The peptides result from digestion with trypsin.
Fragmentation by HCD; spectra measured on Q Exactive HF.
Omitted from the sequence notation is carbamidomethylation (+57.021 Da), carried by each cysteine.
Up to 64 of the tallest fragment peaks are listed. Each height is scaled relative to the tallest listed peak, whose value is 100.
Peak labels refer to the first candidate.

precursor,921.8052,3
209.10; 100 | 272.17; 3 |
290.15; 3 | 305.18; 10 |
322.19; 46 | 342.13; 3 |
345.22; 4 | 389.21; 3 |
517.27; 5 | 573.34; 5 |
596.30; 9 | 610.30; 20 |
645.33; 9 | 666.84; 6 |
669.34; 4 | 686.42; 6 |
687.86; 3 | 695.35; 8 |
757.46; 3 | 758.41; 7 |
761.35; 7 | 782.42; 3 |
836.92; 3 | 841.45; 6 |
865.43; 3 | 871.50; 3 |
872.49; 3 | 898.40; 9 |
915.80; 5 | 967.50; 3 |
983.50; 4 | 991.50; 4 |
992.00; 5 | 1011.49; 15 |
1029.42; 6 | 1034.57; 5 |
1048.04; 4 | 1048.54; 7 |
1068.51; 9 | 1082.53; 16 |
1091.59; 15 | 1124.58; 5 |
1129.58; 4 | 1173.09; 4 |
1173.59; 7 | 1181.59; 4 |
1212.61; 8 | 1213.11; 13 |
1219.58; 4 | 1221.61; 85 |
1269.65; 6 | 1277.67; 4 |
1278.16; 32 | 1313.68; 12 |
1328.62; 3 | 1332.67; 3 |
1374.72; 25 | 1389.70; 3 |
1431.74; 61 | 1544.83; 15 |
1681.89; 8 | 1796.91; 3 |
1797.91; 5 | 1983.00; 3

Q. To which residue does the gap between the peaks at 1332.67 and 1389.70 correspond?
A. The gap is 57.03, which matches glycine (G), residue mass 57.02.

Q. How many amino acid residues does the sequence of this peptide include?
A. Its length is 24 residues.

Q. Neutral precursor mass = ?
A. By the relation M = (m/z − 1.00728) × 3, M is 2762.394 Da.

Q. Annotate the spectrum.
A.
  290.15 y2 +DR
  389.21 y3 +V
  517.27 y4 +Q
  645.33 y5 +Q
  758.41 y6 +L
  1034.57 y8 +IY
  1091.59 y9 +G
  1277.67 y10 +W
  1374.72 y11 +P
  687.86 y11(2+)
  1431.74 y12 +G
  1544.83 y13 +L
  1681.89 y14 +H
  841.45 y14(2+)
  1796.91 y15 +D
  991.50 y17(2+) +NA
  1048.04 y18(2+) +L
  1129.58 y19(2+) +Y
  1173.09 y20(2+) +S
  1221.61 y21(2+) +P
  1278.16 y22(2+) +L
  1313.68 y23(2+) +A
  209.10 b2 +HA
  322.19 b3 +L
  669.34 b6 +PSY
  782.42 b7 +L
  967.50 b9 +NA
  1082.53 b10 +D
  1219.58 b11 +H
  610.30 b11(2+)
  1332.67 b12 +L
  666.84 b12(2+)
  1389.70 b13 +G
  695.35 b13(2+)
  836.92 b15(2+) +PW
  865.43 b16(2+) +G
  1212.61 y21-18(2+)
  1213.11 y21-17(2+)
  1269.65 y22-17(2+)
  915.80 prec-18(3+)
  992.00 y17(2+) isotope
  1048.54 y18(2+) isotope
  1173.59 y20(2+) isotope
  1797.91 y15 isotope

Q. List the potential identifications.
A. {"HALPSYLNADHLGPWGIYLQQVDR": "98%"}

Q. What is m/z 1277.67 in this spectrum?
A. What appears at m/z 1277.67 is y10, namely the last 10 residues (WGIYLQQVDR), charge 1+.

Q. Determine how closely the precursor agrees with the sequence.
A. The deviation from the calculated m/z of 921.8049 is +0.3 ppm.